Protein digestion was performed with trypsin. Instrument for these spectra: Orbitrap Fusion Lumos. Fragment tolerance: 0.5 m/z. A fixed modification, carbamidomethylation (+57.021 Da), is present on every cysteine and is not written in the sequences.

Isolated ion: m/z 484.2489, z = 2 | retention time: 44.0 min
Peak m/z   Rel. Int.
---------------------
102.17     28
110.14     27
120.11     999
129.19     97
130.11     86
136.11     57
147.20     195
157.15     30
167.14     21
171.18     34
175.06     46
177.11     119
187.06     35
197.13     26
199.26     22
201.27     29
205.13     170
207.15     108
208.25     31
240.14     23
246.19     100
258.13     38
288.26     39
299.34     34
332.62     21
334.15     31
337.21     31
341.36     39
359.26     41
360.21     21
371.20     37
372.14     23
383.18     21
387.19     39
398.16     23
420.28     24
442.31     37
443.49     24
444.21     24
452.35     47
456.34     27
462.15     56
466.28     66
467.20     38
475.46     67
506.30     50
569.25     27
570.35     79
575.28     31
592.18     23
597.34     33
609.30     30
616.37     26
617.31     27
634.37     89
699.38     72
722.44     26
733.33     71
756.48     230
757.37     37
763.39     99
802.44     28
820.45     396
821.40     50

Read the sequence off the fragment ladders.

Since the precursor at m/z 484.2489 has charge 2+, its neutral mass is 966.483 Da.

y ions, from the C-terminus, starting at water plus a proton (19.018):
y1 147.20: +128.18 = K/Q
y2 246.19: +98.99 = V
y3 359.26: +113.07 = L/I
y4 506.30: +147.04 = a gap consistent with F, or M(+15.99)
y5 634.37: +128.07 = K/Q
y6 763.39: +129.02 = E
y7 820.45: +57.06 = G
Remainder from the last y ion to MH+: 147.04 = F

b series, N-terminal end first, starting from the mass of a proton (1.007):
b2 205.13: +204.12 = a gap that fits F + G, or G + M(+15.99) (order open)
b3 334.15: +129.02 = E
b4 462.15: +128.00 = K/Q
b5 609.30: +147.15 = a gap consistent with F, or M(+15.99)
b6 722.44: +113.14 = L/I
b7 821.40: +98.96 = V
MH+ - H2O - last b ion: 128.08 = K/Q

These singly charged ions give only part of the sequence: FGE(K/Q)[gap 147.15]LV(K/Q). L is written for L/I.

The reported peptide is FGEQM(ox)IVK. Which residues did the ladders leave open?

M(ox) accounts for the 147.15 gap (calc. 147.035).
The peptide's calculated mass is 966.484 Da.

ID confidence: very high
Annotation:
y1-H2O	129.19
y1	147.20
a2	177.11
b2-H2O	187.06
b2	205.13
y2	246.19
b3	334.15
y3	359.26
b4-H2O	444.21
b4	462.15
y4	506.30
b5-NH3	592.18
b5	609.30
y5-H2O	616.37
y5-NH3	617.31
y5	634.37
b6	722.44
y6	763.39
y7-H2O	802.44
y7	820.45
b7	821.40